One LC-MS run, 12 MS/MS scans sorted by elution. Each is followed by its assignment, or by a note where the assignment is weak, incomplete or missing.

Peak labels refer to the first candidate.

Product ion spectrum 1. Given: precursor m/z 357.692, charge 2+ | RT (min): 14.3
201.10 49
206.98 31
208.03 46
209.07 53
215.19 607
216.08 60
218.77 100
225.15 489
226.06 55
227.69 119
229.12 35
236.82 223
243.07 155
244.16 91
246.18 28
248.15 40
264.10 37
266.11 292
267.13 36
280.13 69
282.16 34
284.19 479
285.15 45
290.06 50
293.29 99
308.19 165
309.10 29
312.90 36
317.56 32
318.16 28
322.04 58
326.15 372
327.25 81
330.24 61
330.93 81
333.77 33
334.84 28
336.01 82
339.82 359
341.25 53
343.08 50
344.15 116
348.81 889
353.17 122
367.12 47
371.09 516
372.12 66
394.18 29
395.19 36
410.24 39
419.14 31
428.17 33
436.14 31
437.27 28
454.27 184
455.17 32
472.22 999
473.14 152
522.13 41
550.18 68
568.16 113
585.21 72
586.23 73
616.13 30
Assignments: no ion series assigned
ID: unassigned
Observed mass: 713.369 Da

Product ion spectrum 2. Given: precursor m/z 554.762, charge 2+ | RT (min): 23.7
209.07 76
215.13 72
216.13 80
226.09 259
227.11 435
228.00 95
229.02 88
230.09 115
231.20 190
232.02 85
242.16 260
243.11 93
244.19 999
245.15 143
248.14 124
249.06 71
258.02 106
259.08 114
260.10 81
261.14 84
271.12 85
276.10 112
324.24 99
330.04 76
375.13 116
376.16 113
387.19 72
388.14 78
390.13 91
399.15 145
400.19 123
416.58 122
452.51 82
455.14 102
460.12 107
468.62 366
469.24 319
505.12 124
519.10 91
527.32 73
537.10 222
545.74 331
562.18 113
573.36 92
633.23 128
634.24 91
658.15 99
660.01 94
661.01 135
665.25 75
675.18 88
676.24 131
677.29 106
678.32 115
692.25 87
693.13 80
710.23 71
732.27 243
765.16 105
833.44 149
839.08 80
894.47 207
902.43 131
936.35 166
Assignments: no ion series assigned
ID: no reliable match
Observed mass: 1107.509 Da

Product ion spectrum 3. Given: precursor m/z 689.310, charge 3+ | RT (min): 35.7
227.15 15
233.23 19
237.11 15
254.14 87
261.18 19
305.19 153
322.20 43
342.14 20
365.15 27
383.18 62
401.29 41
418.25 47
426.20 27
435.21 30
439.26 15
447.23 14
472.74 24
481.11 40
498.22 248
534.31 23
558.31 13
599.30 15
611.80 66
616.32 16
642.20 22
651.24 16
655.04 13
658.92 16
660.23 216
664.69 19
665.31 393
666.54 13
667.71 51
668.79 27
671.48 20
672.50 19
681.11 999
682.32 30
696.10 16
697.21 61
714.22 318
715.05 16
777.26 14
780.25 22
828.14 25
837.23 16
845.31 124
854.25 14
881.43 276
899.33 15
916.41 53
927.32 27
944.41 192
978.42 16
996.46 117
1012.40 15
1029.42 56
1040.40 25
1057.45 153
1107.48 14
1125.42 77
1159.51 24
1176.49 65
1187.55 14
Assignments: no ion series assigned
ID: no reliable match
Observed mass: 2064.908 Da

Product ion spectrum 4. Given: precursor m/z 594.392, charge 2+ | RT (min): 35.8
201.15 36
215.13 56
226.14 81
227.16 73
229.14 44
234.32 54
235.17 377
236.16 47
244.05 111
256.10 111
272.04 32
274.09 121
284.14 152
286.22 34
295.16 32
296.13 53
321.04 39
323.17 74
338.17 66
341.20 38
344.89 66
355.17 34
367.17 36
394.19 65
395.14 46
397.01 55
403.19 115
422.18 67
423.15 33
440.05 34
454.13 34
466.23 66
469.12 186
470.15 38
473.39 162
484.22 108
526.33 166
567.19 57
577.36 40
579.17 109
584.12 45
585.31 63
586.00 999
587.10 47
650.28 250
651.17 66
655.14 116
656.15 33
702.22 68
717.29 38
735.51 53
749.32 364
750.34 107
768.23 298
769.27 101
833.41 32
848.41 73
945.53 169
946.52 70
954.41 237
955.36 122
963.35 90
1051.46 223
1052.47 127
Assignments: no ion series assigned
ID: unknown
Observed mass: 1186.769 Da

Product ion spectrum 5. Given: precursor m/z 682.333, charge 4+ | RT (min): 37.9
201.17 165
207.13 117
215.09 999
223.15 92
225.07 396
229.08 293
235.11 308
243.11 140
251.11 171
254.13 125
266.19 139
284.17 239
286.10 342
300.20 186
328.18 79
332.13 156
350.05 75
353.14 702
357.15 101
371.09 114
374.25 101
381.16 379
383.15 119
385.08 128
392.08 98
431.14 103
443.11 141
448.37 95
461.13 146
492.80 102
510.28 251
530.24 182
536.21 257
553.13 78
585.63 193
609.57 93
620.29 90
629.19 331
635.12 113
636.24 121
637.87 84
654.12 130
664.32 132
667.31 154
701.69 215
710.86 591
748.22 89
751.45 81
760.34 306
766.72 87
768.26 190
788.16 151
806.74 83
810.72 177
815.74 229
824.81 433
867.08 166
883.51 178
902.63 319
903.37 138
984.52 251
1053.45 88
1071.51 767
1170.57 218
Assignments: {"y9++": 553.13, "y11++ +ND": 667.31, "y13++ +AQ": 766.72, "y14++ +S": 810.72, "y15++ +I": 867.08, "b2+ +HQ": 266.19, "b5++ +GSP": 254.13, "b6+ +Q": 635.12, "b7+ +I": 748.22, "b8++ +F": 448.37, "b4-H2O+": 392.08}
ID: HQGSPQIFVISAQNDDRLQDAAC(+57.02)R - 0.60
Observed mass: 2725.303 Da

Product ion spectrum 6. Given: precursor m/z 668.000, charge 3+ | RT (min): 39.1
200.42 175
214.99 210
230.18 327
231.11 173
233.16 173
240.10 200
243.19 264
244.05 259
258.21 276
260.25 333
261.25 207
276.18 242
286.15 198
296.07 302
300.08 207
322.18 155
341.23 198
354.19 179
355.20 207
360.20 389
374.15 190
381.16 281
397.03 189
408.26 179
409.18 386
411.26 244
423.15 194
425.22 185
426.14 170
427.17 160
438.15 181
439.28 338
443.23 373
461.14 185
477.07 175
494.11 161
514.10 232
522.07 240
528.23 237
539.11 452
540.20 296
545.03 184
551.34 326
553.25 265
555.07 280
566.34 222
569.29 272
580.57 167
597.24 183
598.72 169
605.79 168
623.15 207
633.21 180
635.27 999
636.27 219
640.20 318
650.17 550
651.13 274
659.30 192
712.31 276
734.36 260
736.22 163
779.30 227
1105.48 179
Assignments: no ion series assigned
ID: no confident match
Observed mass: 2000.978 Da

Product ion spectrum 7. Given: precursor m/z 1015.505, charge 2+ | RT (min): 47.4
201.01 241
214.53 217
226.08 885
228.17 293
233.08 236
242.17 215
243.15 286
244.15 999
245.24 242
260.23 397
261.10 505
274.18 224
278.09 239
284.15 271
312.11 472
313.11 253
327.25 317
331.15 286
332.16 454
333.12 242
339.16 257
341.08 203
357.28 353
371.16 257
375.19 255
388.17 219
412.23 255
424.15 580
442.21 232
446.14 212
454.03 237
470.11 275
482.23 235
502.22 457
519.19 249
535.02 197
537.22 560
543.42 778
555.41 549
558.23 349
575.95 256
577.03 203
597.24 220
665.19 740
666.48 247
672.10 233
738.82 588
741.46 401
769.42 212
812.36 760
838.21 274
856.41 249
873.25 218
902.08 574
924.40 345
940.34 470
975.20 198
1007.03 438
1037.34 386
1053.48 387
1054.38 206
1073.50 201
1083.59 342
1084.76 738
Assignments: no ion series assigned
ID: unknown
Observed mass: 2028.995 Da

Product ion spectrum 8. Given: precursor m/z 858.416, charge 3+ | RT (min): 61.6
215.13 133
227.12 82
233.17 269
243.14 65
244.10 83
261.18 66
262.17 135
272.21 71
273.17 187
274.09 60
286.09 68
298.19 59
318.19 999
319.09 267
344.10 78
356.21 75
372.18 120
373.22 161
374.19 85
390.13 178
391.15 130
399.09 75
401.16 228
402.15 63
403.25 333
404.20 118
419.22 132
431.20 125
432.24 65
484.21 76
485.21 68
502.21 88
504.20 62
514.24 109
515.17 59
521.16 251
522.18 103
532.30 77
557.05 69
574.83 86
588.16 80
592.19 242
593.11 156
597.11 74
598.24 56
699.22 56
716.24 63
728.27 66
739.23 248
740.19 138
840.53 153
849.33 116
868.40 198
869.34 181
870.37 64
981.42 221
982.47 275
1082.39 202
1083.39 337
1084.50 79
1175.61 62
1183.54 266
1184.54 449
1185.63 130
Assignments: no ion series assigned
ID: no confident match
Observed mass: 2572.226 Da

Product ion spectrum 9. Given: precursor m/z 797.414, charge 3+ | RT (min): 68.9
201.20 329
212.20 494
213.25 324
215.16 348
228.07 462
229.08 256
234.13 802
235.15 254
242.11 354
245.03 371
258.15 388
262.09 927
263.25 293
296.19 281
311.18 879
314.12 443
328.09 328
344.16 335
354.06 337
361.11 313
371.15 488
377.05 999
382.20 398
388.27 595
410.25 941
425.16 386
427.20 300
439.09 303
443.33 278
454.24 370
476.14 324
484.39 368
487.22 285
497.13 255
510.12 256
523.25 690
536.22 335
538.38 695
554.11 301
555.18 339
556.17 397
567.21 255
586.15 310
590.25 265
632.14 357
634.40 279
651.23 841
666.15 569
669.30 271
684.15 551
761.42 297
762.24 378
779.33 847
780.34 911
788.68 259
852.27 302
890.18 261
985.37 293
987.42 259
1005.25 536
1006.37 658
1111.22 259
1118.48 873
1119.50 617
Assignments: {"y4+": 497.13, "y8+": 985.37, "y14++": 780.34, "b3+ or y2-H2O+": 228.07}
ID: AVGAEGGFAAGSAVFIDFLLNHAR - 0.55
Observed mass: 2389.220 Da

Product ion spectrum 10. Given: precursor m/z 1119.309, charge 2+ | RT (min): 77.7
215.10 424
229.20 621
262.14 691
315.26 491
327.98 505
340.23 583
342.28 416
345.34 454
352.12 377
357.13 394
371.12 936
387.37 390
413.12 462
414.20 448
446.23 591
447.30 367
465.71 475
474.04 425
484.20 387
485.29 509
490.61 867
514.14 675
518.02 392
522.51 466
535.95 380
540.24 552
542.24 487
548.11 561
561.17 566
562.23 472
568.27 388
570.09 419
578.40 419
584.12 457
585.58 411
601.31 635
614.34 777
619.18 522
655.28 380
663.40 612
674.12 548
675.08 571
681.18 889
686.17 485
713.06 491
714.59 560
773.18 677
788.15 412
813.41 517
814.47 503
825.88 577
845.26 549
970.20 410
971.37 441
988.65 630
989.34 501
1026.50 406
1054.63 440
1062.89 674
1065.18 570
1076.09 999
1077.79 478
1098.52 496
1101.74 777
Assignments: no ion series assigned
ID: no confident match
Observed mass: 2236.603 Da

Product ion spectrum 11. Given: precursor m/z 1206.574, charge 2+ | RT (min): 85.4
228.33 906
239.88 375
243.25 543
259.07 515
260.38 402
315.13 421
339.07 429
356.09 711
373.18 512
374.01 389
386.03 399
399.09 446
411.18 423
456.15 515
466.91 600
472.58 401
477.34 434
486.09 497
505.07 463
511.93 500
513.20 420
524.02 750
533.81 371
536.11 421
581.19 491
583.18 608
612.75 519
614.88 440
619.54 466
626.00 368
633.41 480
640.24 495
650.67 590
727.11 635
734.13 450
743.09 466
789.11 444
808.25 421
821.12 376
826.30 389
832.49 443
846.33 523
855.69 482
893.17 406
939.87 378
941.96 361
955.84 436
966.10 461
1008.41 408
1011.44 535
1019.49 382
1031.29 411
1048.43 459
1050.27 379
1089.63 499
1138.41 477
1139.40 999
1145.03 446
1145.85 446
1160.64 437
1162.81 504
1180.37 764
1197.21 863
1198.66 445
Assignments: no ion series assigned
ID: not identified
Observed mass: 2411.133 Da

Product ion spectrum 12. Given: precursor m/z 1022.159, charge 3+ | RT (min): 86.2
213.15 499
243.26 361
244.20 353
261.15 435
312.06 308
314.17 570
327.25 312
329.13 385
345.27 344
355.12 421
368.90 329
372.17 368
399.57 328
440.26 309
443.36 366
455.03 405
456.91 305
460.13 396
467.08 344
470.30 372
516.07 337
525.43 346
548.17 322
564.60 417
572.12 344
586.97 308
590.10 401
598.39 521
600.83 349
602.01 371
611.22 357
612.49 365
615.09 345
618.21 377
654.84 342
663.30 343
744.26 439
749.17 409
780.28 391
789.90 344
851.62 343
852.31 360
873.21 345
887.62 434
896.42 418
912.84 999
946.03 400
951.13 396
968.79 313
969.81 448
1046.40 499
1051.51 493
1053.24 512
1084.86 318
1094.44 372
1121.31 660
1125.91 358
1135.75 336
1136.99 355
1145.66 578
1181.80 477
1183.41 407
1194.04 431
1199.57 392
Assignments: no ion series assigned
ID: no confident match
Observed mass: 3063.455 Da

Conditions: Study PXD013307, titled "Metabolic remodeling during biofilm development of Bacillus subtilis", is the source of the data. The sample is from Bacillus subtilis subsp. subtilis NCIB 3610 = ATCC 6051 = DSM 10. Sample details: strain: NCIB 3610; material: pellicle biofilm cells; time: 28 h. Protein digestion was performed with trypsin. Fragmented using HCD. Fragment masses are of low resolution, good to about 0.5 m/z.